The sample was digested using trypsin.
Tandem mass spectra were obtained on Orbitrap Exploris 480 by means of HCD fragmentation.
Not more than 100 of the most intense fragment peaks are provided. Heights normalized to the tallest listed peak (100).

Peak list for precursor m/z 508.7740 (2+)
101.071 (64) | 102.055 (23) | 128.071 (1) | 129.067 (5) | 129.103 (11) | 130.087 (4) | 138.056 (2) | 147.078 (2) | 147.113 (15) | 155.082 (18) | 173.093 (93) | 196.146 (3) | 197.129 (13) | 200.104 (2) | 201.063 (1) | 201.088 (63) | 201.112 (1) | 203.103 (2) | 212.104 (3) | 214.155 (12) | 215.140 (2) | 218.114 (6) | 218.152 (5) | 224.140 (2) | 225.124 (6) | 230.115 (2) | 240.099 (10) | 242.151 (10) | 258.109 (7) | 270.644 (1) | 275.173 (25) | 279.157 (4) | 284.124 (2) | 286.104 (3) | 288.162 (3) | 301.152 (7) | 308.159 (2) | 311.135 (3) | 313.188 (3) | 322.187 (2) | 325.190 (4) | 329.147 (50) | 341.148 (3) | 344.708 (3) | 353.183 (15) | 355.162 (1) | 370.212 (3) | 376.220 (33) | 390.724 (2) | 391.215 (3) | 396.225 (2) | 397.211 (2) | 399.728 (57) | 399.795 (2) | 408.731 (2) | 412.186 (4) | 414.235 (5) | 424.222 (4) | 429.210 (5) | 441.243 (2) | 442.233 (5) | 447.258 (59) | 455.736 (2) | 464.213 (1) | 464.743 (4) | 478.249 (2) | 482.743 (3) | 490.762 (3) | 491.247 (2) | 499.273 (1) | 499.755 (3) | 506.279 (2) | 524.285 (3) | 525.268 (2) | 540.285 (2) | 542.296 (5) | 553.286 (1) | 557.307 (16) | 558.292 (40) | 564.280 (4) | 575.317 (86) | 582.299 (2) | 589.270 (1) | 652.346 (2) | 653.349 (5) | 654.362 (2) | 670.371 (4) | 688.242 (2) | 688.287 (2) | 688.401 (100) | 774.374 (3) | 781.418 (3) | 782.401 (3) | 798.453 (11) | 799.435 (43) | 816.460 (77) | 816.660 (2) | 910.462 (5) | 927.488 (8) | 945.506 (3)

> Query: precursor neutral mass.
1015.533 Da = 2 × (m/z − 1.00728).

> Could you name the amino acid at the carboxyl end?
Residue: lysine (K).

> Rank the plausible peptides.
AEQIQATGAK (secure)

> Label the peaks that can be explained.
688.401 (y7) | 173.093 (a2) | 575.317 (y6) | 816.460 (y8) | 101.071 (immonium Q) | 201.088 (b2) | 447.258 (y5) | 399.728 (y8-H2O++) | 329.147 (b3) | 799.435 (y8-NH3) | 558.292 (y6-NH3) | 376.220 (y4) | 275.173 (y3) | 102.055 (immonium E) | 557.307 (y6-H2O) | 147.113 (y1) | 214.155 (int. QI-CO) | 798.453 (y8-H2O) | 129.103 (y1-H2O) | 240.099 (int. EQ-H2O) | 242.151 (int. QI) | 927.488 (y9-H2O) | 301.152 (a3) | 258.109 (int. EQ) | 442.233 (b4) | 129.067 (int. GA) | 218.152 (y2) | 414.235 (a4) | 130.087 (y1-NH3) | 424.222 (b4-H2O) | 464.743 (y9-NH3++) | 279.157 (y6-H2O++) | 370.212 (int. QIQ) | 212.104 (int. ATG-H2O) | 311.135 (b3-H2O) | 945.506 (y9) | 288.162 (y6++) | 313.188 (int. IQA) | 344.708 (y7++) | 408.731 (y8++) | 230.115 (int. ATG) | 200.104 (int. QA)

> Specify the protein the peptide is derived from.
Fe-S oxidoreductase (SAMN02745219_02671, A0A1M6JQL7, Desulfofundulus thermosubterraneus), residues 359 to 368.

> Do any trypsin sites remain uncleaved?
No missed sites.

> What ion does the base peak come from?
m/z 688.401 is identified as y7, representing the last 7 residues (IQATGAK), charge 1+.